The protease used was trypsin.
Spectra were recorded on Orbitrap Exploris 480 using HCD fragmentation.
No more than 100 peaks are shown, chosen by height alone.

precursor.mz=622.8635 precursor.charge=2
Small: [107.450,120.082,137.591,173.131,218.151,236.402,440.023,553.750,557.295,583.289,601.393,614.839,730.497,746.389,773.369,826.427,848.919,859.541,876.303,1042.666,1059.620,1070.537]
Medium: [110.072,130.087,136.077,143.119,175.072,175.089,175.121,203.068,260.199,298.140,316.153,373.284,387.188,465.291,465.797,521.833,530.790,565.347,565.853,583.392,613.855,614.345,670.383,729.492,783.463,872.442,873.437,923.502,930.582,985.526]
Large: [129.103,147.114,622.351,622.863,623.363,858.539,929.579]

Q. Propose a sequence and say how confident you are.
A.
1) DSLAEKEVLLK (99%)

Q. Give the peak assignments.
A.
y1-H2O: 129.10
y1-NH3: 130.09
y1: 147.11
a2: 175.07
b2: 203.07
y2: 260.20
b3-H2O: 298.14
b3: 316.15
y3: 373.28
b4: 387.19
y8++: 465.29
y8++ isotope: 465.80
y9++: 521.83
y10++: 565.35
y10++ isotope: 565.85
y5-H2O: 583.39
y5: 601.39
p-H2O++: 613.86
p-NH3++: 614.35
p++: 622.86
p++ isotope: 623.36
y6: 729.49
y6 isotope: 730.50
b7: 773.37
y7: 858.54
y7 isotope: 859.54
b8: 872.44
y8: 929.58
y8 isotope: 930.58
b9: 985.53
y9: 1042.67

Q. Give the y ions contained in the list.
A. y1, y2, y3, y5, y6, y7, y8, y9 and y10.

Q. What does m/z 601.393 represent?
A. m/z 601.393 corresponds to y5, i.e. the last 5 residues (EVLLK), charge 1+.

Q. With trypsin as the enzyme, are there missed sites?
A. The sequence shows 1: after K6.